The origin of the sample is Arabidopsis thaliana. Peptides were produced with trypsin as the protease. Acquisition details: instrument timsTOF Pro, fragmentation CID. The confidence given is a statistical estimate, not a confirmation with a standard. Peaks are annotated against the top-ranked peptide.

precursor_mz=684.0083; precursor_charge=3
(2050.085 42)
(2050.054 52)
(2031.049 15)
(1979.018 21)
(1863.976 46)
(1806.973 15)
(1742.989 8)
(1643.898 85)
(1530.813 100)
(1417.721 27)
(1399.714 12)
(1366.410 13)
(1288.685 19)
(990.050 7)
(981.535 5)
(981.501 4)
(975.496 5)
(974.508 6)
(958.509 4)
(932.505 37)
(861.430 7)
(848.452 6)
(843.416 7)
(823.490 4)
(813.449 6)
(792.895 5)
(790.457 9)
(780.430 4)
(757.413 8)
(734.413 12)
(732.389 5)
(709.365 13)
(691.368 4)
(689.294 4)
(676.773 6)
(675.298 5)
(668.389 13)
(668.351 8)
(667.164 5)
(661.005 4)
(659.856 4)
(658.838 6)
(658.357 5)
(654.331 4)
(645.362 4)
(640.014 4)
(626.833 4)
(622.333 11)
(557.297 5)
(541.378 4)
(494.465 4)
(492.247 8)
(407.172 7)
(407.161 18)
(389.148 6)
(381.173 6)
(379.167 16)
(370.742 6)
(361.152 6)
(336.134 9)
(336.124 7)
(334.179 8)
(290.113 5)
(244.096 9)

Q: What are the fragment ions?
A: {"244.096": "b3+", "334.179": "internal GYI", "336.124": "internal DGY", "379.167": "a4+", "389.148": "b4-H2O+", "407.161": "b4+", "668.389": "y5-CH4SO+", "709.365": "y11++", "732.389": "y5+", "813.449": "y13-H2O++", "843.416": "y6-H2O+", "861.430": "y6+", "932.505": "y15++", "974.508": "y7+", "981.501": "y16-NH3++", "1288.685": "y10+", "1399.714": "y11-H2O+", "1417.721": "y11+", "1530.813": "y12+", "1643.898": "y13+", "1806.973": "y14+", "1863.976": "y15+", "1979.018": "y16+", "2050.054": "p+"}

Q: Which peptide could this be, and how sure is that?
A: ADGYILEGKELEFYM(ox)KK (near certain)

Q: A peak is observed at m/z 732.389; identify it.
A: Ion y5+ is the peak at m/z 732.389: the last 5 residues (FYMKK), charge 1+.

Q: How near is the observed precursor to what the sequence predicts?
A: With a calculated m/z of 684.0116, the error comes to -4.8 ppm.

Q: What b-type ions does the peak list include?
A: b3 and b4.